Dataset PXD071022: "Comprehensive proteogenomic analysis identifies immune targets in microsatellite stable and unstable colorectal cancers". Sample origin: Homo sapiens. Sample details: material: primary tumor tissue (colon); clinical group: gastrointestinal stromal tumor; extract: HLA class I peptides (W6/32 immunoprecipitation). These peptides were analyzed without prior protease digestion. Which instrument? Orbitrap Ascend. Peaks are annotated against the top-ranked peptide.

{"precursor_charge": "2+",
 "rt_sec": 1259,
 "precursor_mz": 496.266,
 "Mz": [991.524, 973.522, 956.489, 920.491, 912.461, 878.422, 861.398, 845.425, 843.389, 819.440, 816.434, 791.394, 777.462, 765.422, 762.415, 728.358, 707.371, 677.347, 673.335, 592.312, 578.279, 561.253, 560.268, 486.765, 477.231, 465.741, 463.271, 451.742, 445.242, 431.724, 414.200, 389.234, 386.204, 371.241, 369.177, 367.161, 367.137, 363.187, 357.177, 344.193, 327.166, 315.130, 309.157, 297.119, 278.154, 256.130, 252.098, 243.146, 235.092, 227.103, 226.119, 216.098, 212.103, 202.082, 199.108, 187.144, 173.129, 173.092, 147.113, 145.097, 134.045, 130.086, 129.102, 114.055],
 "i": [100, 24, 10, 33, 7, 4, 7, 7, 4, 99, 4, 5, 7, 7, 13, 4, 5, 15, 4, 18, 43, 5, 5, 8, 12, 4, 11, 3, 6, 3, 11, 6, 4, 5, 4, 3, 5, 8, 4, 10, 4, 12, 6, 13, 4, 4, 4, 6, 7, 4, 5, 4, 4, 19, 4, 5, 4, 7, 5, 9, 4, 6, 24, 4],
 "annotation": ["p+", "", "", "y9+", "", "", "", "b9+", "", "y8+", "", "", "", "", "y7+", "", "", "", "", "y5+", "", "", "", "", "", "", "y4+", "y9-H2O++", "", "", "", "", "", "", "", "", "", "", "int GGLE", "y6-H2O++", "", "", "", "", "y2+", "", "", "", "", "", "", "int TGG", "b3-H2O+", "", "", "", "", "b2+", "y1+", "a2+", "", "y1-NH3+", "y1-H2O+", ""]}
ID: ATGGLEGKMK
Confidence: 0.99
Modifications: none
Chemical formula: C41H74N12O14S
Monoisotopic mass: 990.5168 Da
Explained intensity: 51%
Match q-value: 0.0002
Protein: Neuroblast differentiation-associated protein AHNAK (AHNAK, Q09666)
Residues: 475-484
Protein's organism: Homo sapiens
Stretches of unproven order: G4-L5, G7-K8